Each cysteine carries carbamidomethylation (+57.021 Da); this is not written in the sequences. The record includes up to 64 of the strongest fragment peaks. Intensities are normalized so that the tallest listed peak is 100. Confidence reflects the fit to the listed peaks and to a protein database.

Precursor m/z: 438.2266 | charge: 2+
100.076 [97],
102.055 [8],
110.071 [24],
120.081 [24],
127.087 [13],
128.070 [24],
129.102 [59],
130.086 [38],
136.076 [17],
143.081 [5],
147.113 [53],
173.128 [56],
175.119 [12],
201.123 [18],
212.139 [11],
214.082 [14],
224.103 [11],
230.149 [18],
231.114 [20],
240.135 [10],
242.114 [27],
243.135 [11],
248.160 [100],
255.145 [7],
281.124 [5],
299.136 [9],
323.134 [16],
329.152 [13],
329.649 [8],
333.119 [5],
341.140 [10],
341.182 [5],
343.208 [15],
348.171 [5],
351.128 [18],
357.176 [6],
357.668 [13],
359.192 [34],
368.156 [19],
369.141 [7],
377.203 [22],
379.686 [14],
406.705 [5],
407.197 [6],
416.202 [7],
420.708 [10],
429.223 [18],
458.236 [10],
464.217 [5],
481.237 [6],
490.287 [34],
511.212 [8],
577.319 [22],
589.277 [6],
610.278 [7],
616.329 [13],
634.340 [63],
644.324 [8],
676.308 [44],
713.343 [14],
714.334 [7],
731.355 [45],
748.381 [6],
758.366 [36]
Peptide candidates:
1. (+27.99)-VNGSLETK	high
Mods: formylation on the N-terminus
Molecular formula: C36H62N10O15
Calculated mass: 874.4396 Da
Precursor mass error: -1.1 ppm
Cleavages seen: 7 of 7
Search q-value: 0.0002
From protein: Non-selective voltage-gated ion channel VDAC1 (Vdac1, Q60932)
Residues: 67-74
Organism: Mus musculus
Precursor neutral mass: 874.439 Da
Stretches of unproven order: none
Ions assigned: 100.076 is a1; 102.055 is imm. E; 128.070 is b1; 129.102 is y1-H2O; 130.086 is y1-NH3; 147.113 is y1; 173.128 is int. SL-CO; 201.123 is int. SL; 224.103 is b2-H2O; 230.149 is y2-H2O; 242.114 is b2; 243.135 is int. LE; 248.160 is y2; 281.124 is b3-H2O; 299.136 is b3; 359.192 is y3-H2O; 368.156 is b4-H2O; 369.141 is b4-NH3; 377.203 is y3; 429.223 is precursor-H2O 2+; 481.237 is b5-H2O; 490.287 is y4; 577.319 is y5; 610.278 is b6-H2O; 616.329 is y6-H2O; 634.340 is y6; 731.355 is y7-NH3; 748.381 is y7

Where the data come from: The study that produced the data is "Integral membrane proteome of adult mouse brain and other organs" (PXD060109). Biological source: Mus musculus. Conditions of this sample: genotype: wild type; material: skeletal muscle; extract: integral membrane fraction (carbonate-extracted); time: adult. Protein digestion was performed with trypsin.